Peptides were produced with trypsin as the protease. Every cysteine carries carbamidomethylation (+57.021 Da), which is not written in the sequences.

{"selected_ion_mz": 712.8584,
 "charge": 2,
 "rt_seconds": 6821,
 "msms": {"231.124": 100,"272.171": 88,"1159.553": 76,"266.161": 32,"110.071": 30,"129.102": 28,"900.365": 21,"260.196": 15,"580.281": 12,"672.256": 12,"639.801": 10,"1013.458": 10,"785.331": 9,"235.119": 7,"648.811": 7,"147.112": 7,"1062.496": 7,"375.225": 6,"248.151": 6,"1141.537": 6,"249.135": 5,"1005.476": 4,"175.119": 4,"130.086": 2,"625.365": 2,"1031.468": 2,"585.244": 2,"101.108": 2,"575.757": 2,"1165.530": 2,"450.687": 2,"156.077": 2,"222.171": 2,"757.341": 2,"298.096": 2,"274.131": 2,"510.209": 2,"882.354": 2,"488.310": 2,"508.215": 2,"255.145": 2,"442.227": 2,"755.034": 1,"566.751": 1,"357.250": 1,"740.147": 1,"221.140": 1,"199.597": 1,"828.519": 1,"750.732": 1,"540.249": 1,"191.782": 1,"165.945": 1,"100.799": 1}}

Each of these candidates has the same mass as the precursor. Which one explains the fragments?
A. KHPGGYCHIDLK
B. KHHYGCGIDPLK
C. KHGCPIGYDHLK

KHPGGYCHIDLK, choice A. Counting the matched b and y ions gives 12 for A, 9 for B and 8 for C.

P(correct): 99%
Annotation:
y(10)	1159.553
b(2)	266.161
Imm-H	110.071
y(1)-18	129.102
y(2)	260.196
y(10)^2	580.281
int PGGYCH	672.256
b(11)^2	639.801
int HP	235.119
y(11)^2	648.811
y(1)	147.112
y(9)	1062.496
y(3)	375.225
b(2)-18	248.151
y(10)-18	1141.537
b(2)-17	249.135
y(8)	1005.476
y(1)-17	130.086
y(5)	625.365
a(1)	101.108
int CH	298.096
y(4)	488.310